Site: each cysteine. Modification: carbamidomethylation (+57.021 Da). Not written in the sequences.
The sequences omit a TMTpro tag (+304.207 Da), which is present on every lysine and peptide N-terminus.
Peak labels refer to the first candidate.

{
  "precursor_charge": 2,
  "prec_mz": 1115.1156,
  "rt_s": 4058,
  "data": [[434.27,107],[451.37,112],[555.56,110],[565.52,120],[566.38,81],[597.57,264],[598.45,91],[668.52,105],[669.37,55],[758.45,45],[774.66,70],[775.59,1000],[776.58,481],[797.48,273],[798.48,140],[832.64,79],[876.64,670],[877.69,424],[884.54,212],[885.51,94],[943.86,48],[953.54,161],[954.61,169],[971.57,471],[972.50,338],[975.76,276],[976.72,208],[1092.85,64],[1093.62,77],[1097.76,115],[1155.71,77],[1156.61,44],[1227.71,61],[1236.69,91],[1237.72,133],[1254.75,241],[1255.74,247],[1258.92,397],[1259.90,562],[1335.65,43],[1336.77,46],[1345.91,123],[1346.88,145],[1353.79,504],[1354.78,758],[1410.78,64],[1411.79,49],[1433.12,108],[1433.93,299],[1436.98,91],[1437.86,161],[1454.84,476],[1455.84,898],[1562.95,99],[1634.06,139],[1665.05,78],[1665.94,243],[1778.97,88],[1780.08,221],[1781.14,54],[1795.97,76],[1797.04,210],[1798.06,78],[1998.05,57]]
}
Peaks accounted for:
mz,ion
451.37,y1
565.52,y2
775.59,y4
876.64,y5
975.76,y6
1258.92,y9
1345.91,y10
1433.12,y11
1795.97,y14
434.27,b1
597.57,b2
668.52,b3
797.48,b4
884.54,b5
971.57,b6
1155.71,b8
1254.75,b9
1353.79,b10
1454.84,b11
1665.05,b13
1778.97,b14
758.45,y4-NH3
953.54,b6-H2O
1236.69,b9-H2O
1335.65,b10-H2O
1336.77,b10-NH3
598.45,b2 13C
669.37,b3 13C
776.58,y4 13C
798.48,b4 13C
877.69,y5 13C
885.51,b5 13C
972.50,b6 13C
976.72,y6 13C
1156.61,b8 13C
Candidate: EYAESSPSVVTPLNK, probability 99%
Formula: C87[13C]14H163N19[15N]4O32
Monoisotopic mass: 2228.2186 Da
Precursor mass error: -0.9 ppm
Intensity explained: 60%
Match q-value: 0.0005
Species: Streptomyces venezuelae
Measured neutral mass: 2228.217 Da

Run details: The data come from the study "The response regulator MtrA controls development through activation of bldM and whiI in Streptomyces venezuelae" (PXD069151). The specimen is from Streptomyces venezuelae. Experimental condition: strain: NRRL B-65442; material: mycelium from agar colonies; time: 5 days; mixed channels: wild type and mtrA deletion, each on MYM agar and R2YE agar; genome: NZ_CP018074.1. Digestion: trypsin. Precursors were fragmented using CID; instrument: Orbitrap Eclipse. The fragment scans are low resolution (about ±0.5 m/z).